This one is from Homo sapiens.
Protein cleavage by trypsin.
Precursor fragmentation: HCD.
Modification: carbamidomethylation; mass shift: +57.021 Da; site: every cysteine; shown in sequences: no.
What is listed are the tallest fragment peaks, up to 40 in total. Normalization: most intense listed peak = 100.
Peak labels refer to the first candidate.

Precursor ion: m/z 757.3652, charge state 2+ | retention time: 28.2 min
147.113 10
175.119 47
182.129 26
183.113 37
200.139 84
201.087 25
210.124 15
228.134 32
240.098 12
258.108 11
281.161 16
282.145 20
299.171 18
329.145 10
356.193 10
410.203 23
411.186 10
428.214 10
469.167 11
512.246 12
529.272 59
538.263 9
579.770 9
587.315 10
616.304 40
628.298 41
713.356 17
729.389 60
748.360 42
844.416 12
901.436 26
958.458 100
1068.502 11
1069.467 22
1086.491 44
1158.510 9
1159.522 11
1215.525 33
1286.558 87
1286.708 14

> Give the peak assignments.
175.119,y1
529.272,y5
616.304,y6
729.389,y7
844.416,y8
901.436,y9
958.458,y10
228.134,b2
299.171,b3
428.214,b4
512.246,y5-NH3
356.193,y7-H2O²⁺
1068.502,y11-H2O
210.124,b2-H2O
281.161,b3-H2O
282.145,b3-NH3
410.203,b4-H2O
411.186,b4-NH3
538.263,b5-H2O
200.139,a2
748.360,precursor-H2O²⁺
201.087,int AE
240.098,int EQ-H2O
258.108,int EQ
329.145,int AEQ

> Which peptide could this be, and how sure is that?
QVAEQGGDLSPAAN[Deamidated]R
Estimated probability: 0.99

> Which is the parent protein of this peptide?
Serine/threonine-protein kinase 10 (STK10, O94804), residues 429 to 443.

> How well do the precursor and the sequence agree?
Error in ppm: -0.7 (calculated m/z 757.3657).

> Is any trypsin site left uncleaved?
Count: 0.

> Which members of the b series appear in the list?
b2, b3 and b4.